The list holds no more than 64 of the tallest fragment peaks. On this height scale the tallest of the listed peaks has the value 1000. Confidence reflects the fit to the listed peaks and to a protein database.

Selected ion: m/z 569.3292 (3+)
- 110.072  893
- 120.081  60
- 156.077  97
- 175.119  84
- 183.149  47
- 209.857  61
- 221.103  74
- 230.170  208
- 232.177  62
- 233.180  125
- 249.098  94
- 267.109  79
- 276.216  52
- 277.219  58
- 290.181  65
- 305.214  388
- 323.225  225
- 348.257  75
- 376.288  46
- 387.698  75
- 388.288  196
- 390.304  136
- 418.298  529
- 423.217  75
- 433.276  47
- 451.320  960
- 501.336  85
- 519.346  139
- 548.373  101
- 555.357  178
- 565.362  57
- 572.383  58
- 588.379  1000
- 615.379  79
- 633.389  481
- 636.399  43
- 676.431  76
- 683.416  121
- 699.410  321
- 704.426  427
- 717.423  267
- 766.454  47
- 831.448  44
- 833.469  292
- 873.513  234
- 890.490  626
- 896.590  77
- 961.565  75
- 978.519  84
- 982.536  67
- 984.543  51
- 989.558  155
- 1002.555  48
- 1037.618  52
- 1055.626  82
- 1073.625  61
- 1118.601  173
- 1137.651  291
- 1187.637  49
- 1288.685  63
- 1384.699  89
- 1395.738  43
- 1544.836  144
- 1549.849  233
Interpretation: [+304.2071]-LTNAEGVEHK[+304.2071] - 99%
Mods: a TMTpro tag on the N-terminus and a TMTpro tag on K10
Formula: C62[13C]14H126N16[15N]4O23
Precursor mass error: +0.1 ppm
Explained intensity: 68%
Bonds covered: 9 of 9
Protein match: Signal recognition particle subunit SRP72 (SRP72, A0A9F2NW39)
Position in protein: 296-305
Organism: Python bivittatus
What each peak is:
451.320 y1
588.379 y2
717.423 y3
873.513 y5
1002.555 y6
1187.637 y8
1288.685 y9
418.298 b1
519.346 b2
633.389 b3
704.426 b4
833.469 b5
890.490 b6
989.558 b7
1118.601 b8
699.410 y3-H2O
984.543 y6-H2O
501.336 b2-H2O
615.379 b3-H2O
390.304 a1
676.431 a4
961.565 a7
249.098 internal EH-H2O
267.109 internal EH
110.072 imm H
305.214 whole tag

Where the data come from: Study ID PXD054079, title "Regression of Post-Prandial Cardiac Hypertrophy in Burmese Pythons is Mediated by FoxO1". This sample is of Python bivittatus origin. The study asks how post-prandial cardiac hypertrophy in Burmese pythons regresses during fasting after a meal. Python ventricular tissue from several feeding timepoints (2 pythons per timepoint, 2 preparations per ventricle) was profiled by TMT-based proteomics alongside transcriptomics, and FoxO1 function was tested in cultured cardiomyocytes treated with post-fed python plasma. Sample conditions: material: heart ventricle tissue; mixed: pooled feeding timepoints (TMT multiplex). Proteins were digested with trypsin. The mass spectrometer was Q Exactive HF-X. Where isotope peaks gave a fragment's charge, it was converted to its singly charged m/z.